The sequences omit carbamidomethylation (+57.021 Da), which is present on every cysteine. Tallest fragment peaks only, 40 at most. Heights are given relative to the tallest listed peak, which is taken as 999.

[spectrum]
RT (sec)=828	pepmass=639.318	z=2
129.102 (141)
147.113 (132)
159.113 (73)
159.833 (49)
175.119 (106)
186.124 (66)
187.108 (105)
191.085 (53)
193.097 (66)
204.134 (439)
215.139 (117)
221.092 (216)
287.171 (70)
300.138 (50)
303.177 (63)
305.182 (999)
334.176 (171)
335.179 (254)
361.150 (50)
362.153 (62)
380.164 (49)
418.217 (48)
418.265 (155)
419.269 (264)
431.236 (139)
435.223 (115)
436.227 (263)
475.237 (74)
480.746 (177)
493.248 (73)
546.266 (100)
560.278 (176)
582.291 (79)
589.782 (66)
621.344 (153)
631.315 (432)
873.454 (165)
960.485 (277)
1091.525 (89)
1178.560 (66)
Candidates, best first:
- VSMSK(gg)AEQQR (99%)
Theoretical neutral mass: 1276.6194 Da
Share of listed intensity explained: 33%
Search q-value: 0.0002
Order not shown by the fragments: none
Annotated peaks: y1 (175.119); y2 (303.177); y3 (431.236); y4 (560.278); y5 (631.315); y6 (873.454); y7 (960.485); y7++ (480.746); y8 (1091.525); y8++ (546.266); y9 (1178.560); y9++ (589.782); b2 (187.108); b3-H2O (300.138); a2 (159.113)

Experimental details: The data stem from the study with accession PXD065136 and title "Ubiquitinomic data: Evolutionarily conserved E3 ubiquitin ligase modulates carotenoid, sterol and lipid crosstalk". Sampled organism(s): Phaffia rhodozyma. Recorded for this sample: strain: CBS 6938; material: cells; time: 12 h culture; extract: K-ε-GG ubiquitin remnant peptide enrichment. Peptides were generated by digestion with trypsin. Acquired on Q Exactive HF-X with HCD.